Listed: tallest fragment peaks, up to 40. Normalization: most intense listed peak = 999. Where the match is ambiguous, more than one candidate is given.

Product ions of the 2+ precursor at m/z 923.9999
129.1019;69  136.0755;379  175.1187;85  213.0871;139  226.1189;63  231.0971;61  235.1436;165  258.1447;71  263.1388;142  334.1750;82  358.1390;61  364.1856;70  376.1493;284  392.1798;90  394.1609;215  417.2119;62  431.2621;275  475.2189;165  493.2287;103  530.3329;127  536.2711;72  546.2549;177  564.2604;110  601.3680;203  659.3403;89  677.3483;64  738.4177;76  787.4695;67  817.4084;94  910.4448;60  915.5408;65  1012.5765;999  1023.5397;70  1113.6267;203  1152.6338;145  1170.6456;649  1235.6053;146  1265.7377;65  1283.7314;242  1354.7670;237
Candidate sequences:
#1 ETYVALGTPGASVAVGVQK	0.99
Mods: none
Formula: C82H135N21O27
Calculated mass: 1845.9836 Da
Precursor mass error: +0.9 ppm
Share of listed intensity explained: 88%
Bonds covered: 11 of 18
Order not fixed by the main ion series: E1-T2, P9-A11, S12-V13, G16-K19
Ions assigned: 129.1019 is y1-H2O; 136.0755 is imm. Y; 213.0871 is b2-H2O; 226.1189 is int PGA; 231.0971 is b2; 235.1436 is int YV-CO; 258.1447 is y2-NH3; 263.1388 is int YV; 334.1750 is int YVA; 364.1856 is int TYV; 376.1493 is b3-H2O; 394.1609 is b3; 431.2621 is y4; 475.2189 is b4-H2O; 493.2287 is b4; 530.3329 is y5; 536.2711 is a5; 546.2549 is b5-H2O; 564.2604 is b5; 601.3680 is y6; 659.3403 is b6-H2O; 677.3483 is b6; 787.4695 is y8; 817.4084 is b8-H2O; 1012.5765 is y11; 1113.6267 is y12; 1152.6338 is y13-H2O; 1170.6456 is y13; 1283.7314 is y14; 1354.7670 is y15

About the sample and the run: The material is from Phormidium sp. OSCR. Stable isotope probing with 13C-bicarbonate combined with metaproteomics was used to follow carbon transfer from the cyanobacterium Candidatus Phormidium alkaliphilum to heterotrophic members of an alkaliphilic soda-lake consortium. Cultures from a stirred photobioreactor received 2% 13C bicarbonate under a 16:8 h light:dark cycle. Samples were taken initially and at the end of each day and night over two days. Sample details: material: cell pellet; treatment: 13C-bicarbonate (2% 13C); setting: stirred photobioreactor, 16:8 h light:dark. Protease used: trypsin. Fragmentation was carried out by HCD, with Q Exactive as the instrument.